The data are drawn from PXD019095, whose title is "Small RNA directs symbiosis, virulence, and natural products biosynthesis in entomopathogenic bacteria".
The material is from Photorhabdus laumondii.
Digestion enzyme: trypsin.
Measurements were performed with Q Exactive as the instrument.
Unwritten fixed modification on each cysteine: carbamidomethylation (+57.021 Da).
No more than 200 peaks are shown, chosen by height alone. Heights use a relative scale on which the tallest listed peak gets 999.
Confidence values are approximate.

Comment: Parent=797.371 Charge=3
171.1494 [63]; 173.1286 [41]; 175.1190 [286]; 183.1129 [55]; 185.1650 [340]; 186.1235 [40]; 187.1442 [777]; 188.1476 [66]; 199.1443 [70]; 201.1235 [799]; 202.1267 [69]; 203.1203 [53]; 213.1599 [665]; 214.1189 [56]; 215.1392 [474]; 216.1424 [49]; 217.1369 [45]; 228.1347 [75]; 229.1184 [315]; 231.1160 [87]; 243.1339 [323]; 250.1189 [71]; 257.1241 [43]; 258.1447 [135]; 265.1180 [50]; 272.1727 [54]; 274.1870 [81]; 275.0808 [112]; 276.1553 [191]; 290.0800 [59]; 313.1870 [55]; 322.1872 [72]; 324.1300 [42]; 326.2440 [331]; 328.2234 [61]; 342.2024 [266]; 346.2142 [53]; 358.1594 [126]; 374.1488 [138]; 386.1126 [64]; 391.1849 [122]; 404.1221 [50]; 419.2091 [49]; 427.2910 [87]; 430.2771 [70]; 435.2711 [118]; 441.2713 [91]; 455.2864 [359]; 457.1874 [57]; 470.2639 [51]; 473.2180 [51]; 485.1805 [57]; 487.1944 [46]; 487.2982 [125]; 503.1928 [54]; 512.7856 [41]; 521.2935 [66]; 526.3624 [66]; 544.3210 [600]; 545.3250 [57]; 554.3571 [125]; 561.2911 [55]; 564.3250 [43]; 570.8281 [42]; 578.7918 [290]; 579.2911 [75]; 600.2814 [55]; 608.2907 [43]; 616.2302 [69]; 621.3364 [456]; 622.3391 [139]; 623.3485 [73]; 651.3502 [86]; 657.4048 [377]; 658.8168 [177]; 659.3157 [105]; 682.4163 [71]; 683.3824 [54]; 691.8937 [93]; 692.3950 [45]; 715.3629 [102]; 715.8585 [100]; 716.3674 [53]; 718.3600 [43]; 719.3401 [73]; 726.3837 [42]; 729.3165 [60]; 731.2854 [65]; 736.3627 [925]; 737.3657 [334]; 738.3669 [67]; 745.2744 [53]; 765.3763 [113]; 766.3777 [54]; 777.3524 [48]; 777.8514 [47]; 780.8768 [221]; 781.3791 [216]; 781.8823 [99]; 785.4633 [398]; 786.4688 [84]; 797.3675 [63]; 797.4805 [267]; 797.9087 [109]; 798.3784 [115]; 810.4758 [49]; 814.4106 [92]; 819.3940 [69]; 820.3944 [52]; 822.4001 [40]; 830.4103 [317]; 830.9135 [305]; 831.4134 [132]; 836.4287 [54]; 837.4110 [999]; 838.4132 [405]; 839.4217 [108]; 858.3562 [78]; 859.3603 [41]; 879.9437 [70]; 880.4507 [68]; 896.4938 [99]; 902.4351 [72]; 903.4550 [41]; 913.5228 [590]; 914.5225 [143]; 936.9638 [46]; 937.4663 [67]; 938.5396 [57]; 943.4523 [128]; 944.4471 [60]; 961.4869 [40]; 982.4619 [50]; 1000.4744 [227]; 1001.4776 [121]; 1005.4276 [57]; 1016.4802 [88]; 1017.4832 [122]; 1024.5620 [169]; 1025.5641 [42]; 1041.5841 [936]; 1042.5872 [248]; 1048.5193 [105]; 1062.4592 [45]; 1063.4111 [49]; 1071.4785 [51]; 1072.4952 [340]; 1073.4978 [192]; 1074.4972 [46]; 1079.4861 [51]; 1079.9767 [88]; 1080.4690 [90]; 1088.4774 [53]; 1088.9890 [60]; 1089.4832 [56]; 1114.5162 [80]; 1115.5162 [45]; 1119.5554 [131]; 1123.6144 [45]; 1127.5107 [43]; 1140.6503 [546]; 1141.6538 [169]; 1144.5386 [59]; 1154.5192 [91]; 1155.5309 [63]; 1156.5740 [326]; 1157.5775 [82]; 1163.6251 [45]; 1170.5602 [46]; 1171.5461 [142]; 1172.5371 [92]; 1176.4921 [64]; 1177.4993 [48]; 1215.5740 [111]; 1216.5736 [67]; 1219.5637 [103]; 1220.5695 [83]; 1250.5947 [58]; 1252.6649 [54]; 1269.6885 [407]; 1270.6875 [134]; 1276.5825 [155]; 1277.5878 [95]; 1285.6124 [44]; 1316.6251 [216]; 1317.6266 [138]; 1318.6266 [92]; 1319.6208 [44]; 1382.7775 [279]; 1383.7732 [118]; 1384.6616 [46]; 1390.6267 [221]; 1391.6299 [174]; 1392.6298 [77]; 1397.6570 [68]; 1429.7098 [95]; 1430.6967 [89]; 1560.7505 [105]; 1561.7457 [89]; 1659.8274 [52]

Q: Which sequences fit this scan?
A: DLECNVVMITAQNHGFAVDEK
Match confidence: probable

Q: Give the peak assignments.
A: y2 276.16; y3 391.18; y5 561.29; y7 765.38; y8 902.44; y9 1016.48; y10 1144.54; y11 1215.57; y11++ 608.29; y12 1316.63; y12++ 658.82; y13 1429.71; y13++ 715.36; y14 1560.75; y14++ 780.88; y15 1659.83; y15++ 830.41; y16++ 879.94; y17++ 936.96; b2 229.12; b3 358.16; b18++ 1000.47; y2-H2O 258.14; y4-NH3 473.22; y10-NH3 1127.51; y19-H2O++ 1072.50; a2 201.12; precursor+++ 797.37; internal NVV 313.19; internal CNV 374.15; internal ECN-H2O 386.11; internal ECN 404.12; internal ECNV 503.19; a2 13C 202.13; y12++ 13C 659.32; y13++ 13C 715.86; y13++ 13C2 716.37; y7 13C 766.38; y14++ 13C 781.38; y14++ 13C2 781.88; y15++ 13C 830.91; y15++ 13C2 831.41; y16++ 13C 880.45; y17++ 13C 937.47; y11 13C 1216.57; y12 13C 1317.63; y12 13C2 1318.63; y12 13C3 1319.62; y13 13C 1430.70; y14 13C 1561.75
Further peaks fit a co-eluting peptide: LVLEVQQQLGGGVVR (2+, m/z 797.97): y1 175.12; b2 213.16; y2 274.19; b3 326.24; y4 430.28; b4 455.29; y5 487.30; y6 544.32; b5 554.36; y7 657.40; b6 682.42; y8 785.46; b7 810.48; y9 913.52; b8 938.54; y10 1041.58; y11 1140.65; y12 1269.69; y13 1382.78